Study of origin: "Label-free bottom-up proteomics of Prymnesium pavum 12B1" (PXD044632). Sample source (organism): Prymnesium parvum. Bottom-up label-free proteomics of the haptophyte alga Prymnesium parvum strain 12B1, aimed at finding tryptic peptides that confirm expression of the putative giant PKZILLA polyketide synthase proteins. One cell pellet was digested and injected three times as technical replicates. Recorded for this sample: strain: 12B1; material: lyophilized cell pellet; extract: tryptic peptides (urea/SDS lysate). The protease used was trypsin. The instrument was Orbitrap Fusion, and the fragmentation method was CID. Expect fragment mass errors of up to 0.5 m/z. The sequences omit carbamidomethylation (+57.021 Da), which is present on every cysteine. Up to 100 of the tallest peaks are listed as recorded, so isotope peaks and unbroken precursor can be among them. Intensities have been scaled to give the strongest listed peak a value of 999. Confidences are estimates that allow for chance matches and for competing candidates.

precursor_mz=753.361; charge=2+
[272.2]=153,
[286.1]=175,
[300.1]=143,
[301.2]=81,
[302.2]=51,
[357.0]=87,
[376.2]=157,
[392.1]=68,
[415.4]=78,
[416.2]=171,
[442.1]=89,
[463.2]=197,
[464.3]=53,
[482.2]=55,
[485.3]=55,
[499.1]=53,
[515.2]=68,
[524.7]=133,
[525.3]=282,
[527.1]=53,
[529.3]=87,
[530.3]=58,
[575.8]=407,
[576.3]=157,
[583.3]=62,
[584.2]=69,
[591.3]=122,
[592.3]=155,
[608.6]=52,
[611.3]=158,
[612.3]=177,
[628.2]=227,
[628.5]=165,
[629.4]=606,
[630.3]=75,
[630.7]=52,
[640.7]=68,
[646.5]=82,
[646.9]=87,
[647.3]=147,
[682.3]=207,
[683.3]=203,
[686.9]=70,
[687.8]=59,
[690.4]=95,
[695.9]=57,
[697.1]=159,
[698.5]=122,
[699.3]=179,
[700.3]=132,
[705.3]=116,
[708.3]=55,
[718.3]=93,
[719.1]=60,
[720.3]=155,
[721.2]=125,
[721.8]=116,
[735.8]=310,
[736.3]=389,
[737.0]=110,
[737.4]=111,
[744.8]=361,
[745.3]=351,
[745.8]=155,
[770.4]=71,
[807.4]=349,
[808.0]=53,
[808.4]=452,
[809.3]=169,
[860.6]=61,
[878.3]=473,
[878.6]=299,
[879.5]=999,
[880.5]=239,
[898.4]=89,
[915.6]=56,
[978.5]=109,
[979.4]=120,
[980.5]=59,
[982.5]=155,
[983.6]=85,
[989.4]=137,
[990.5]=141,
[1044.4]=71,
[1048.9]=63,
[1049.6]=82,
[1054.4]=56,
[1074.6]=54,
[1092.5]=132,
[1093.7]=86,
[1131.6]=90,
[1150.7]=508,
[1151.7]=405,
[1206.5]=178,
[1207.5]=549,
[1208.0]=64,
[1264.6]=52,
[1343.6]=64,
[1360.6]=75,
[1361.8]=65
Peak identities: 376.2 = y3 +TQK, 463.2 = y4 +S, 591.3 = y5 +Q, 720.3 = y6 +E, 807.4 = y7 +S, 878.3 = y8 +A, 1206.5 = y11 +DNV, 697.1 = y12²⁺ +W, 300.1 = b2 +IW, 529.3 = b4 +DN, 628.2 = b5 +V, 699.3 = b6 +A, 611.3 = b5-NH3, 682.3 = b6-NH3, 898.4 = b8-NH3, 272.2 = a2, 745.3 = p-NH3²⁺, 464.3 = y4 isotope
Top candidate: IWDNVASEQSTQK
Match probability: 0.99
Mods: none
Monoisotopic mass: 1504.7158 Da
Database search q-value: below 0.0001
Protein: Inositol 1,4,5-trisphosphate receptor (AB1Y20_010572, A0AB34IS99)
Location: 790-802
Protein's organism: Prymnesium parvum
Stretches of unproven order: D3-N4, T11-K13